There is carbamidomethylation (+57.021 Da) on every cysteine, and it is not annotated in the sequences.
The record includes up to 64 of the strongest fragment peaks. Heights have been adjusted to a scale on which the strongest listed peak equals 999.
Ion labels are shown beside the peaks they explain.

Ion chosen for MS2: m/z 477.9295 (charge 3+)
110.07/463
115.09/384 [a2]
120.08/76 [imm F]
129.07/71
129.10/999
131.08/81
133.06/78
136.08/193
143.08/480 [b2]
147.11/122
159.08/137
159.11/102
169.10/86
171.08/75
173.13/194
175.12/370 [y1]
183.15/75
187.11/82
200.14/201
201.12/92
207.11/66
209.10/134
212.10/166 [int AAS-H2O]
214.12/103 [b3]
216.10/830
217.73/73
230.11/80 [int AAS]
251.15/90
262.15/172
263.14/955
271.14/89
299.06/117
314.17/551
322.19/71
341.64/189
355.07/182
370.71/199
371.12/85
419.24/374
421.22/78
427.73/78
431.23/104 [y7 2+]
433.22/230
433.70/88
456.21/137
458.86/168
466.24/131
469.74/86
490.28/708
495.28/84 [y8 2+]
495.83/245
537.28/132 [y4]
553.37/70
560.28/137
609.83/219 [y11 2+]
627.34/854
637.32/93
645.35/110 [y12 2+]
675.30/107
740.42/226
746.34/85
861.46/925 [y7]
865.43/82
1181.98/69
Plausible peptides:
- AAASAAKPINNFTR, 0.90
Calculated mass: 1430.7630 Da
Intensity explained: 23%
Bond coverage: 6 of 13
From protein: Eukaryotic peptide chain release factor GTP-binding subunit (A0A0F7SH46)
Position in protein: 247-260
Organism: Phaffia rhodozyma
Neutral mass: 1430.767 Da

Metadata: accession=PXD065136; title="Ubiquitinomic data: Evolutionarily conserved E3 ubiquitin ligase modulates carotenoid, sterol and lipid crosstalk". The biological material was derived from Phaffia rhodozyma. Conditions of this sample: strain: CBS 6938; genotype: wild type; material: cells; time: 12 h culture; extract: K-ε-GG ubiquitin remnant peptide enrichment. The proteins were cleaved with trypsin. Data were collected with HCD fragmentation on Q Exactive HF-X.